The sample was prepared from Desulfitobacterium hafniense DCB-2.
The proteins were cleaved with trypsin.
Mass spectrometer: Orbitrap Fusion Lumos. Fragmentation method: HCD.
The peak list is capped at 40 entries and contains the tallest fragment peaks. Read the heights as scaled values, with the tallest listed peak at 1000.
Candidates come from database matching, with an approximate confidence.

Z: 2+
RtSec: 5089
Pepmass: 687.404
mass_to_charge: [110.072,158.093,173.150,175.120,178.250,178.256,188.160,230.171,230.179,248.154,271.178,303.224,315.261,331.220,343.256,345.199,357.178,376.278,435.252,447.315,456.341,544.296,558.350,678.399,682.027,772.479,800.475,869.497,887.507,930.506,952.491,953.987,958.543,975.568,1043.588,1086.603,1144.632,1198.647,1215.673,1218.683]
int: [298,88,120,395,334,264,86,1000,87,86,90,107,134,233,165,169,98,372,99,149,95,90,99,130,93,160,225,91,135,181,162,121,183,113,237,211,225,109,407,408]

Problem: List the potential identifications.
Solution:
1. (tmt)-TLNELSAQLR	secure, 99%

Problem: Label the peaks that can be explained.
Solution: y1-NH3 at 158.093 | y1 at 175.120 | intact tag at 230.171 | y2-NH3 at 271.178 | a1 at 303.224 | b1 at 331.220 | int. LNE at 357.178 | b3 at 558.350 | parent-H2O²⁺ at 678.399 | a5 at 772.479 | b5 at 800.475 | b6-H2O at 869.497 | b6 at 887.507 | y8 at 930.506 | b7 at 958.543 | y9 at 1043.588 | b8 at 1086.603

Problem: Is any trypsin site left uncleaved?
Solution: The peptide contains none.

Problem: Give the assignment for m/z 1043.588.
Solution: Peak m/z 1043.588 -> y9: the last 9 residues (LNELSAQLR), charge 1+.